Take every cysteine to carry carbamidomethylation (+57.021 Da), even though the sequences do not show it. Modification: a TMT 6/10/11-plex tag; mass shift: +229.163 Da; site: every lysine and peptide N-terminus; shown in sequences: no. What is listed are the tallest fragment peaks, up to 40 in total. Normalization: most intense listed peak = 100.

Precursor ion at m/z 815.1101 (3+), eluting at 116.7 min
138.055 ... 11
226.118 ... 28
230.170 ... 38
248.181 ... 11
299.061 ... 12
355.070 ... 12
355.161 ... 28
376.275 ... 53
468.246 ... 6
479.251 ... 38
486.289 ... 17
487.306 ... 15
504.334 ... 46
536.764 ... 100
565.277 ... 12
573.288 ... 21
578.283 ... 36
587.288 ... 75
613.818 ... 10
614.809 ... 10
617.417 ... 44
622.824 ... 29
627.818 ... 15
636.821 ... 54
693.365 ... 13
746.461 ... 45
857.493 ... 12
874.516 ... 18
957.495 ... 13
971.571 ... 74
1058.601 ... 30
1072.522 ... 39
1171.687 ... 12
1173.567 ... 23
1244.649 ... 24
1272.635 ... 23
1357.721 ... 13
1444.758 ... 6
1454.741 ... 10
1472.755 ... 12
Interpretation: RASPNSDDTVLSPQELQK
ID confidence: 0.99
Modifications: only the fixed ones
Elemental formula: C98[13C]8H177N27[15N]2O36
Calculated mass: 2442.3120 Da
Precursor error: -1.4 ppm
Cleavages seen: 11 of 17
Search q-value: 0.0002
Fragment matches: {"226.118": "int(PQ)", "230.170": "tag ion", "355.161": "int(PQE)", "376.275": "y(1)", "468.246": "int(PQEL)", "479.251": "b(7)^2", "486.289": "y(6)^2", "487.306": "y(2)-NH3", "504.334": "y(2)", "536.764": "b(8)^2", "578.283": "b(9)-H2O^2", "587.288": "b(9)^2", "617.417": "y(3)", "627.818": "b(10)-H2O^2", "636.821": "b(10)^2", "693.365": "b(11)^2", "746.461": "y(4)", "857.493": "y(5)-NH3", "874.516": "y(5)", "957.495": "b(7)", "971.571": "y(6)", "1058.601": "y(7)", "1072.522": "b(8)", "1171.687": "y(8)", "1173.567": "b(9)", "1244.649": "a(10)", "1272.635": "b(10)", "1444.758": "a(12)", "1454.741": "b(12)-H2O", "1472.755": "b(12)"}

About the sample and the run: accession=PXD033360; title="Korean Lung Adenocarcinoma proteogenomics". The sample was taken from Homo sapiens. The sample: material: lung tissue; clinical group: never-smoker lung adenocarcinoma without EGFR or ALK alteration; extract: tryptic peptides, high-pH reversed-phase fraction, global proteome; fraction: 4. Peptides were produced with trypsin as the protease. The peptide ions were fragmented by HCD; the mass spectrometer was Q Exactive.